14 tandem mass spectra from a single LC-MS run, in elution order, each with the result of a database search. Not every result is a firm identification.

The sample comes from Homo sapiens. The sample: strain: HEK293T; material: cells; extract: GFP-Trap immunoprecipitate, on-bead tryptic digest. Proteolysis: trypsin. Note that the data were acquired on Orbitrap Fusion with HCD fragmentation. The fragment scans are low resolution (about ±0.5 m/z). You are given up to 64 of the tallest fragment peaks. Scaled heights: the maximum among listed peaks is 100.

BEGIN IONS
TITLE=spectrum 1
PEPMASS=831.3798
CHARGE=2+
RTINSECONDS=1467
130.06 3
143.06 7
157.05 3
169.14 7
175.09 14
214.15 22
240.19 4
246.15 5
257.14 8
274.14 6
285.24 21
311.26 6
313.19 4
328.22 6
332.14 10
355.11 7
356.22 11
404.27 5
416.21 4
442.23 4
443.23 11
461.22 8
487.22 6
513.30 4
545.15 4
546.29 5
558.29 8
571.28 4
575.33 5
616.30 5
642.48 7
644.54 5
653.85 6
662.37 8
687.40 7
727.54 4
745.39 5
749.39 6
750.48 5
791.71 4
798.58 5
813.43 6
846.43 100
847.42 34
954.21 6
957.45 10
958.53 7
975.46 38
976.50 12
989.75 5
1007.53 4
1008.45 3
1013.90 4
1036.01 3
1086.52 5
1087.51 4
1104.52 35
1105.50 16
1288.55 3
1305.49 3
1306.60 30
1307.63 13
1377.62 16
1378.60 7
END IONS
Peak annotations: 846.43 y9, 975.46 y10, 1104.52 y11, 847.42 y9 13C, 1306.60 y12, 214.15 b3, 285.24 b4, 1377.62 y13, 1105.50 y11 13C, 175.09 y1, 1307.63 y12 13C, 976.50 y10 13C, 356.22 b5, 957.45 y10-H2O, 257.14 a4, 662.37 y7, 687.40 b7, 143.06 b2, 1378.60 y13 13C, 328.22 a5, 749.39 y8, 653.85 y12^2+, 1086.52 y11-H2O, 575.33 y6, 404.27 y4, 246.15 y2, 1288.55 y12-H2O, 157.05 y1-H2O
Candidates, best first:
  AAAAAW(+15.99)EEPSSGNGTAR (90%)

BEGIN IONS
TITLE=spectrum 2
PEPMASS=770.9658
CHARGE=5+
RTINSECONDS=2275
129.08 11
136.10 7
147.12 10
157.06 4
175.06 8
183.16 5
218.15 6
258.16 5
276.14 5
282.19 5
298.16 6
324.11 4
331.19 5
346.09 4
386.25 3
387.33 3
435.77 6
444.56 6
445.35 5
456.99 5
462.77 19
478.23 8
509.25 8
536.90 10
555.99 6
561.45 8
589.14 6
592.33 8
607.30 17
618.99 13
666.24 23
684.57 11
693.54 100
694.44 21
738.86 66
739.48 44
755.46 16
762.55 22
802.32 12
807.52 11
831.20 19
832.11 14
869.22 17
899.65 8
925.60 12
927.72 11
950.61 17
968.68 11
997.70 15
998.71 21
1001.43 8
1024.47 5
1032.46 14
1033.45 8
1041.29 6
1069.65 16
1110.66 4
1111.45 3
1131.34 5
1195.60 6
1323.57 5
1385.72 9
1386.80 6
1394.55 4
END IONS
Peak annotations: 693.54 y14^2+, 762.55 y7, 831.20 y25^3+, 607.30 b5, 950.61 y29^3+, 1069.65 y10-H2O, 802.32 y24^3+, 129.08 y1-H2O, 536.90 b10^2+, 147.12 y1, 1385.72 y14, 899.65 y8, 1001.43 b9, 478.23 b4, 175.06 a2, 589.14 b5-H2O, 1386.80 y14 13C, 258.16 y2-H2O, 276.14 y2, 331.19 b3, 386.25 y3-H2O
Candidates, best first:
  SDQM(+15.99)EPSPLASSLSDTNKDSTGSLPGSGSTHGTSLKEK with an M+1 precursor (90%)

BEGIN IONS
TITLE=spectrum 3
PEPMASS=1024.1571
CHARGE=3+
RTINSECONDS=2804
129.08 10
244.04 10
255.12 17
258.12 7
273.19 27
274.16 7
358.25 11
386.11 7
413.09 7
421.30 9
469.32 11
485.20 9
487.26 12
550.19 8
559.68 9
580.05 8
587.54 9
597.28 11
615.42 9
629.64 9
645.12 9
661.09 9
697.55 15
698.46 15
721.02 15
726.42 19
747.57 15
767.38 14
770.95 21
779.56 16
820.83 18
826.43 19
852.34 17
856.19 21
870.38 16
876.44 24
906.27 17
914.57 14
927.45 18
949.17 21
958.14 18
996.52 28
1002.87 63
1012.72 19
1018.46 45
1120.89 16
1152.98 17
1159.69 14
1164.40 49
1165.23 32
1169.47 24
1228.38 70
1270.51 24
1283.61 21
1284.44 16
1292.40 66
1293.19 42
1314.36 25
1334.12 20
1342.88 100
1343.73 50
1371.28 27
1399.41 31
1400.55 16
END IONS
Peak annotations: 1342.88 y23^2+, 1228.38 y21^2+, 1292.40 y22^2+, 1164.40 y20^2+, 1399.41 y24^2+, 273.19 b3, 1270.51 y10, 1169.47 y9, 949.17 y16^2+, 1012.72 y17^2+, 826.43 y6, 927.45 y7, 255.12 b3-H2O, 1120.89 y19^2+, 747.57 y19^3+, 487.26 b5, 597.28 b6-H2O, 421.30 y3, 615.42 b6, 550.19 y4, 386.11 b4
Candidates, best first:
  GSQITQQSTNQSRNPATTNQTEFERVF with an M+1 precursor (30%)
  GSQITQQSTN(+0.98)QSRNPATTNQTEFERVF (25%)
  GSQITQQSTNQSRN(+0.98)PATTNQTEFERVF (10%)
  GSQITQQ(+0.98)STNQSRNPATTNQTEFERVF (10%)

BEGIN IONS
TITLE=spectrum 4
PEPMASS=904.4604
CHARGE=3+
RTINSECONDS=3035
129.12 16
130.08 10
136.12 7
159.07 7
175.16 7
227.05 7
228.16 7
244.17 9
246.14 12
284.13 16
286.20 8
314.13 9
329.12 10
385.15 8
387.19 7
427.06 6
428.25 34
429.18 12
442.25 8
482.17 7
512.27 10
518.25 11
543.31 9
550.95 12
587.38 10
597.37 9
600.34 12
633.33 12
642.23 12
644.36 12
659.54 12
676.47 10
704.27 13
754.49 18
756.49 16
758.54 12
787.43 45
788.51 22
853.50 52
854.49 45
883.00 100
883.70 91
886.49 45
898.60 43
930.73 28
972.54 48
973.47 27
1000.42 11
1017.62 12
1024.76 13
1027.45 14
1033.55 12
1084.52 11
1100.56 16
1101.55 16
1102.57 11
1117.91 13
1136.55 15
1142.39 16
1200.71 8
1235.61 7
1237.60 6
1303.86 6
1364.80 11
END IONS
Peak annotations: 853.50 b9, 972.54 y9, 787.43 y7, 898.60 b18^2+, 428.25 y4, 973.47 y9 13C, 788.51 y7 13C, 754.49 b8, 1100.56 y10, 129.12 a1, 756.49 b15^2+ or y22^3+, 1142.39 b22^2+, 1136.55 b12, 550.95 y10^2+, 600.34 b6, 429.18 y4 13C, 642.23 b19^3+, 1084.52 y21^2+ or b21^2+, 1364.80 b14, 329.12 y3, 543.31 y5 or b5, 387.19 b3, 1235.61 b13, 175.16 y1
Candidates, best first:
  RTEGVGPGVPGEVEM(+15.99)VKGQPFDVGPR with an M+1 precursor (99%)

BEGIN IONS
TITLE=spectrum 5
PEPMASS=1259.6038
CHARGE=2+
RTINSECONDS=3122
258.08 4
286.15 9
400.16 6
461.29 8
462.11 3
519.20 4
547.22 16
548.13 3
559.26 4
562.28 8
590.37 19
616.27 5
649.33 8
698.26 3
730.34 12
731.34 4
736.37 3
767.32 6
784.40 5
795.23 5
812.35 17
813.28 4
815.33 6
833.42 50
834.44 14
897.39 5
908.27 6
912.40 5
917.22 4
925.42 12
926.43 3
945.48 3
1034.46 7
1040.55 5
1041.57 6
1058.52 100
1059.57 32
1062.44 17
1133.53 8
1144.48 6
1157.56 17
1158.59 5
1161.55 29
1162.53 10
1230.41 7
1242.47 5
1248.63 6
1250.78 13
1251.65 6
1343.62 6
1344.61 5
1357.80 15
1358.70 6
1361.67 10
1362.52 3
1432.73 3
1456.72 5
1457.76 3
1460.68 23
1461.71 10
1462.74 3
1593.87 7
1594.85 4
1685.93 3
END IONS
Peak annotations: 1058.52 y10, 833.42 y8, 1059.57 y10 13C, 1161.55 b9, 1460.68 b12, 1062.44 b8, 812.35 b6, 1157.56 y11, 547.22 b4, 1357.80 y13, 834.44 y8 13C, 1250.78 precursor-H2O^2+, 925.42 b7, 1162.53 b9 13C, 1361.67 b11, 1461.71 b12 13C, 286.15 b2, 562.28 y5, 649.33 y6, 1133.53 a9, 461.29 y4, 1593.87 y15, 1034.46 a8, 1230.41 b10-H2O, 1343.62 b11-H2O, 1358.70 y13 13C, 1041.57 y10-NH3, 908.27 b7-NH3, 400.16 b3, 815.33 y8-H2O, 1144.48 b9-NH3, 1248.63 b10, 795.23 b6-NH3, 1040.55 y10-H2O, 1158.59 y11 13C, 1456.72 y14, 784.40 a6, 897.39 a7, 813.28 b6 13C, 1594.85 y15 13C, 519.20 a4, 736.37 y7, 1362.52 b11 13C, 548.13 b4 13C, 926.43 b7 13C, 1432.73 a12, 462.11 y4 13C, 1457.76 y14 13C, 1685.93 b14, 698.26 b5
Candidates, best first:
  RENFC(+47.98)NIHVSLVPQPSSTGEQK (90%)

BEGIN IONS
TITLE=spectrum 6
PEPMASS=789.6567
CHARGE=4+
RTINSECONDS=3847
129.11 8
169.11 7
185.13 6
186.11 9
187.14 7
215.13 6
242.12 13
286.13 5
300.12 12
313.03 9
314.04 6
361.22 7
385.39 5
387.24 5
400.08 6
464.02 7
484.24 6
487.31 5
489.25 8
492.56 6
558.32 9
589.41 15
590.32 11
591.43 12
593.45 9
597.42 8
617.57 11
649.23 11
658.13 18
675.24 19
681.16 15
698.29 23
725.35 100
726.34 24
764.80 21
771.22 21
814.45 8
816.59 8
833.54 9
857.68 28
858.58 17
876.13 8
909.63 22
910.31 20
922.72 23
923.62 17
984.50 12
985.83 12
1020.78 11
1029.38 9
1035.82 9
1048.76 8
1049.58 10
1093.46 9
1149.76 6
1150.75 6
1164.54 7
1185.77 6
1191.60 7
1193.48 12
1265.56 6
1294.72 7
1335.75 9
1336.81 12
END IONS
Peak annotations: 922.72 y16^2+, 764.80 b15^2+ or y13^2+, 675.24 y5, 658.13 y11^2+ or y5-NH3, 984.50 y8, 985.83 b19^2+ or y27^3+, 1020.78 y18^2+, 558.32 b11^2+, 593.45 y10^2+, 489.25 y4, 1294.72 b13-NH3, 361.22 y3, 215.13 y2-NH3, 1149.76 y21^2+, 484.24 b5-NH3, 1185.77 y10
Candidates, best first:
  KADVSEQVSNGPVESVTLENSPLVWKEGR with an M+1 precursor (90%)

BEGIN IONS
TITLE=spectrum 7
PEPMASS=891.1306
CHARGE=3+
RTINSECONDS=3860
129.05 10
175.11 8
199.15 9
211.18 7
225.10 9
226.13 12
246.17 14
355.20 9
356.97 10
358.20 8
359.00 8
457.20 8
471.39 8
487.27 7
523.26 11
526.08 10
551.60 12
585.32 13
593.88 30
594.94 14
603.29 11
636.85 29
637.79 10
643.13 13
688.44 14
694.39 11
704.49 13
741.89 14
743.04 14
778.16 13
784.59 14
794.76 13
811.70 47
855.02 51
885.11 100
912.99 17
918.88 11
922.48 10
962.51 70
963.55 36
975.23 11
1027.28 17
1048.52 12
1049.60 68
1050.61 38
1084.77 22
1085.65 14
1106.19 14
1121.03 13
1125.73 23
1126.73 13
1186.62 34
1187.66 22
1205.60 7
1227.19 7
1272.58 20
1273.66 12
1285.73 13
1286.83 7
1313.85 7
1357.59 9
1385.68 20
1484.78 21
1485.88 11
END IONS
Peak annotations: 885.11 precursor-H2O^3+, 962.51 y8, 1049.60 y9, 855.02 b16^2+, 811.70 b15^2+, 1050.61 y9 13C, 963.55 y8 13C, 1186.62 y10, 593.88 y10^2+, 636.85 b12^2+, 1187.66 y10 13C, 1484.78 b14, 1385.68 b13, 1272.58 b12, 743.04 b14^2+, 1285.73 y11, 1048.52 y19-H2O^2+, 1273.66 b12 13C, 1485.88 b14 13C, 175.11 y1, 457.20 y4-NH3, 1286.83 y11 13C, 487.27 b9^2+
Candidates, best first:
  LSAREASEEELGLVHSPEYVSLVR with an M+1 precursor (90%)

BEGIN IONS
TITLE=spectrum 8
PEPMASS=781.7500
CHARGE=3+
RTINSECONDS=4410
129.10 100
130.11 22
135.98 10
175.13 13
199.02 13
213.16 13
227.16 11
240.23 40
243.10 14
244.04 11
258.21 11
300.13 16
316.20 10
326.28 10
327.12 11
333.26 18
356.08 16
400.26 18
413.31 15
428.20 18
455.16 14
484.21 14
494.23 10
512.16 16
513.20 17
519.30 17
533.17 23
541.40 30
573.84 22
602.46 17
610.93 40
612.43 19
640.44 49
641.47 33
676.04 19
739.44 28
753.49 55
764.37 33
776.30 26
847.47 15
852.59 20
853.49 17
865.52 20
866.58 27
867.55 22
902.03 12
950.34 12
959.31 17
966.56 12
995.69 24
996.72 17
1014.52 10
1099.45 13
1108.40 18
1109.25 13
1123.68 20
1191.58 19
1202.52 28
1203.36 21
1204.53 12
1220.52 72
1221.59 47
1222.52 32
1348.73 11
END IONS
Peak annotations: 1220.52 y9, 753.49 b7, 640.44 b6, 1221.59 y9 13C, 610.93 y9^2+ or b11^2+, 541.40 b5, 739.44 y11^2+ or y18^3+, 1202.52 y9-H2O, 866.58 b8, 995.69 b9, 1203.36 y9-H2O 13C, 1123.68 b10, 852.59 y13^2+, 865.52 y6, 612.43 a6, 400.26 a4, 428.20 b4, 1108.40 y18^2+, 333.26 y3, 996.72 b9 13C, 519.30 y4, 175.13 y1, 902.03 y14^2+, 1348.73 y10, 316.20 y3-NH3
Candidates, best first:
  KGEILVIIEKPEEQW(+31.99)WSAR (80%)
  KGEILVIIEKPEEQWW(+31.99)SAR (5%)
The doubt is over which residue is modified.

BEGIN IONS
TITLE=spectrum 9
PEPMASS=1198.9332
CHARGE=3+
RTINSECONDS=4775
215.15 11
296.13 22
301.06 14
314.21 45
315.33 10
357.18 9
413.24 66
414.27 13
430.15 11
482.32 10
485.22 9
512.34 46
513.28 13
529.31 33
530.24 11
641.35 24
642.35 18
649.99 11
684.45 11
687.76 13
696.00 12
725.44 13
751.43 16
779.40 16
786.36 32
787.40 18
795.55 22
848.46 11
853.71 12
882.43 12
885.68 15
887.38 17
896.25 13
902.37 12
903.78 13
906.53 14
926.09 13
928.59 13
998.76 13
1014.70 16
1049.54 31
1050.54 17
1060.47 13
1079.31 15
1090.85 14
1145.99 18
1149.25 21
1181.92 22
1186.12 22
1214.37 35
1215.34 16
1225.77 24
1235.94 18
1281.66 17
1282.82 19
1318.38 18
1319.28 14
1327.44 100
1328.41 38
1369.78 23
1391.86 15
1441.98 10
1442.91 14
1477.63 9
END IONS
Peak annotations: 1327.44 y26^2+, 413.24 b4, 512.34 b5, 314.21 b3, 1214.37 y24^2+, 641.35 b6, 296.13 b3-H2O, 1391.86 y27^2+, 513.28 b5 13C, 414.27 b4 13C, 902.37 y7, 215.15 b2, 684.45 a7, 1477.63 y29^2+
Candidates, best first:
  (+42.01)-ATVVVEATEPEPSGSIANPAASTSPSLSHRFLDSK (40%)

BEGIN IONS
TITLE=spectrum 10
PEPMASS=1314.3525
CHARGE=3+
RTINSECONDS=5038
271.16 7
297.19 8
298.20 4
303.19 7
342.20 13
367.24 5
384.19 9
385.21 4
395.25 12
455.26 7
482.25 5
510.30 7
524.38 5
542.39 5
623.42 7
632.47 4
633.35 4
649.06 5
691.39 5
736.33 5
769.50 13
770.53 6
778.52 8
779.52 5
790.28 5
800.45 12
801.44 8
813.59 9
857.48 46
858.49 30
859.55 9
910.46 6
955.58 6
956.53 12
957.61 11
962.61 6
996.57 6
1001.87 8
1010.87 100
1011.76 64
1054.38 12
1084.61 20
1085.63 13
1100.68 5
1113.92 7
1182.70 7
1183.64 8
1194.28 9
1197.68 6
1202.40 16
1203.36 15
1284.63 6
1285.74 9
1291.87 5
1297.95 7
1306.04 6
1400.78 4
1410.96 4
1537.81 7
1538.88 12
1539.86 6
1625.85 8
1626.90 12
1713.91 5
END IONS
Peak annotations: 1010.87 y20^2+, 857.48 y8, 858.49 y8 13C, 1084.61 y11, 1202.40 y24^2+, 342.20 b4, 1085.63 y11 13C, 769.50 b8 or b16^2+, 800.45 y7, 956.53 y9, 1054.38 y21^2+, 813.59 y16^2+, 801.44 y7 13C, 1625.85 y16, 455.26 b5, 1537.81 b16, 303.19 y2, 1182.70 b12, 271.16 b3, 623.42 b7-H2O, 1284.63 y13, 1197.68 y12, 542.39 b6, 649.06 b14^2+, 524.38 b6-H2O, 632.47 y5
Candidates, best first:
  AAQALSVQDKGLGGLQPAQSPPLSPEDSLGAVGPASLEQR with an M+1 precursor (85%)

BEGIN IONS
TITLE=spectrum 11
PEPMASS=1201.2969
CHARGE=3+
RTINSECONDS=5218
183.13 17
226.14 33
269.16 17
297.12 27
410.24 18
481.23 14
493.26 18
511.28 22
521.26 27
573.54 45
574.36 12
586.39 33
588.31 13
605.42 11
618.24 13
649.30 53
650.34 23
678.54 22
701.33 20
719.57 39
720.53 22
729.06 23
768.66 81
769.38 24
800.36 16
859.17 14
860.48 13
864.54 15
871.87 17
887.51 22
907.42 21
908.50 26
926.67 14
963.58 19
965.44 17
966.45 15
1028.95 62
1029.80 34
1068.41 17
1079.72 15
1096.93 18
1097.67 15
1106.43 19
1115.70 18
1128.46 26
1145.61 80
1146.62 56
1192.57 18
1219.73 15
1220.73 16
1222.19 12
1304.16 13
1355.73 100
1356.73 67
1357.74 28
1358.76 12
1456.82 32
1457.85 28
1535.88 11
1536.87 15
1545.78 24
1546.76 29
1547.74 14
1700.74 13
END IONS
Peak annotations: 768.66 y15^2+, 1145.61 y11, 1028.95 y20^2+, 649.30 y6, 573.54 y11^2+ or b12^2+, 1545.78 b16, 650.34 y6 13C, 907.42 b9, 1535.88 y15
Candidates, best first:
  LGSDFGSSRPAASLAQPPTPQPPPVNGILVPNGFSK with an M+1 precursor (25%)
  LGSDFGSSRPAASLAQPPTPQ(+0.98)PPPVNGILVPNGFSK (15%)
  LGSDFGSSRPAASLAQPPTPQPPPVN(+0.98)GILVPNGFSK (5%)
  LGSDFGSSRPAASLAQ(+0.98)PPTPQPPPVNGILVPNGFSK (5%)

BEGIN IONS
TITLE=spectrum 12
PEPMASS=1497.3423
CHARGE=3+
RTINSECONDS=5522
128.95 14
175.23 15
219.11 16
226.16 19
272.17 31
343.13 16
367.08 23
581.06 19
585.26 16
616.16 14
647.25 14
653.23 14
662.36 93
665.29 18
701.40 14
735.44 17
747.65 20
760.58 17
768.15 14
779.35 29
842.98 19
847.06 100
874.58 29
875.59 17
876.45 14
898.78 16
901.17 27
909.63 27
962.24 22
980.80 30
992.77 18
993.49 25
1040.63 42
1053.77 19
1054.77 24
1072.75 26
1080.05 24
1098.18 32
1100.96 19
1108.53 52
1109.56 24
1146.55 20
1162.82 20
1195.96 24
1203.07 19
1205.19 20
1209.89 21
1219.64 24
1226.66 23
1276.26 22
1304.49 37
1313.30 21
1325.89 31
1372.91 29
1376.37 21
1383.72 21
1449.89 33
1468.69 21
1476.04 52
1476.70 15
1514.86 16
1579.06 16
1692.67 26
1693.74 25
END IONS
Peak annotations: 662.36 y6, 1108.53 y10, 1040.63 y18^2+, 1098.18 y19^2+, 1325.89 y23^2+, 272.17 y2, 874.58 y8, 1692.67 y15, 1693.74 y15 13C, 1109.56 y10 13C, 1276.26 y22^2+ or b33^3+, 1162.82 y20^2+, 1205.19 b21^2+, 665.29 b6, 875.59 y8 13C, 1579.06 y27^2+, 219.11 b2, 175.23 y1, 647.25 b6-H2O
Candidates, best first:
  FAESTEISELSHNFVM(+15.99)VNLEDEEEPKDEDFSPDGGYIPR with an M+2 precursor (90%)

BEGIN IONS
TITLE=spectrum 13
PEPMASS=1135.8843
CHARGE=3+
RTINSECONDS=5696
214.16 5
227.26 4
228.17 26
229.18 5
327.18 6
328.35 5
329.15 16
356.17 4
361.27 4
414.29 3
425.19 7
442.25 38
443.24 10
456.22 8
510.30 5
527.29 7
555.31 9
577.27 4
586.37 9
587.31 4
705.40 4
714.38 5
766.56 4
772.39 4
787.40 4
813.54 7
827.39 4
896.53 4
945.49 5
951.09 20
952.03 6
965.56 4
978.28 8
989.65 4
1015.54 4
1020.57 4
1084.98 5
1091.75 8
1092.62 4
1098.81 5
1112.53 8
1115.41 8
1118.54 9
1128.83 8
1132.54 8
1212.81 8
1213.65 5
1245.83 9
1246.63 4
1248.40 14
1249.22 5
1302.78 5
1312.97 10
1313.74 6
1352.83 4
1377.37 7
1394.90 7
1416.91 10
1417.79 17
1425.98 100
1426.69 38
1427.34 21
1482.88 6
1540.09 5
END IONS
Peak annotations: 1425.98 y24^2+, 442.25 b4, 228.17 b2, 951.09 y24^3+, 1248.40 y21^2+, 1416.91 y24-H2O^2+, 443.24 b4 13C, 1312.97 y22^2+, 555.31 b5, 978.28 y16^2+, 1212.81 y20^2+, 425.19 b4-NH3, 1377.37 y23^2+, 327.18 b3, 705.40 y6, 361.27 y3, 1020.57 y8, 577.27 y5, 414.29 a4
Candidates, best first:
  INVDIPEEANQNLSFGATERWWEQTDLTK with an M+1 precursor (55%)
  INVDIPEEAN(+0.98)QNLSFGATERWWEQTDLTK (10%)
  INVDIPEEANQ(+0.98)NLSFGATERWWEQTDLTK (10%)
  INVDIPEEANQN(+0.98)LSFGATERWWEQTDLTK (10%)

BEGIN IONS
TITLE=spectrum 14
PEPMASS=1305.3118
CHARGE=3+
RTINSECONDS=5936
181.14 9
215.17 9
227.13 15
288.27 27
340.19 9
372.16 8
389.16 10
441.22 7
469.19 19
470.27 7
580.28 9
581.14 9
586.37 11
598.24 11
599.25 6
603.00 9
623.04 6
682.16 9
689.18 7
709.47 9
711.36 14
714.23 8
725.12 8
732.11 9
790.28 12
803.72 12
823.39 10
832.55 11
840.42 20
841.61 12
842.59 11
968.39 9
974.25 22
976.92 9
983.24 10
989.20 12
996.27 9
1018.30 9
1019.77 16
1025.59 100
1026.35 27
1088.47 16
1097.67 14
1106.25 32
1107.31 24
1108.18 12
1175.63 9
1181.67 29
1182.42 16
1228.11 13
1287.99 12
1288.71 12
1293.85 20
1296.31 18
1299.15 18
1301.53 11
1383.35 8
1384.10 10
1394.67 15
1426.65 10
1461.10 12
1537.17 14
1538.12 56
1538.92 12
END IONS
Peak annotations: 1025.59 y30^3+, 1106.25 y20^2+, 288.27 y2, 840.42 b7, 469.19 b4, 1299.15 precursor-H2O^3+, 711.36 y7 or b6, 1537.17 y30^2+, 841.61 b7 13C, 598.24 b5, 580.28 b5-H2O, 215.17 a2, 1383.35 y26^2+, 372.16 b3, 441.22 a4, 470.27 b4 13C
Candidates, best first:
  ELEPELEPGPGPGSALEPGEEFEIVDRSQLPGPGDLR with an M+1 precursor (90%)